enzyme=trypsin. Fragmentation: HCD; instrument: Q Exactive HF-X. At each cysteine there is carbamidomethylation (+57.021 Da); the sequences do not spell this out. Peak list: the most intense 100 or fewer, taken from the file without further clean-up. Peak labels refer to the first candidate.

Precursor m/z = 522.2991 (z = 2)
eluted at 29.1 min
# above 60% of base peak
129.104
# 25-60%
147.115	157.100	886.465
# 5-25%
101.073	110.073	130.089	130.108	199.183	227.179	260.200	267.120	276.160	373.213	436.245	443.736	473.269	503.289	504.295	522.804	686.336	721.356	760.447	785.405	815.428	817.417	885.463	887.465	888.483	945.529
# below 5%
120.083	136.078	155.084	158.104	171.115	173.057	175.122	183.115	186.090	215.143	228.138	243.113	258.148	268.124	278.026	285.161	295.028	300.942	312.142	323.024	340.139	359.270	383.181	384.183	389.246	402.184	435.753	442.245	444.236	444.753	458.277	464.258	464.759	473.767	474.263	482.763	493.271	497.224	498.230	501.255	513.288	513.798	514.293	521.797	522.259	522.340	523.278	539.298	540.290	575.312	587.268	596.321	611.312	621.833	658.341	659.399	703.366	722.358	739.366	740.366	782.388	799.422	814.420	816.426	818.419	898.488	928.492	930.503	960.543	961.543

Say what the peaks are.
y1 +K = 147.115 | y2 +E = 276.160 | y3 +P = 373.213 | y4 +T = 474.263 | y5 +T = 575.312 | y6 +Q = 703.366 | y7 +N = 817.417 | y8 +L = 930.503 | b2 +LL = 227.179 | y1-H2O = 129.104 | y1-NH3 = 130.089 | y2-H2O = 258.148 | a2 = 199.183 | p-H2O 2+ = 513.288 | immonium Q = 101.073 | y1-H2O M+1 = 130.108 | y7 M+1 = 818.419

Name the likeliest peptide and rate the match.
* LLNQTTPEK - 99%
Probable co-eluting peptide: VGQTHYVIK/2 at m/z 522.80, with b2 = 157.100 | y2 = 260.200 | b3 = 285.161 | y3 = 359.270 | y4 = 522.340 | y5 = 659.399 | b6 = 686.336 | y6 = 760.447 | b7 = 785.405 | b8 = 898.488 | y8 = 945.529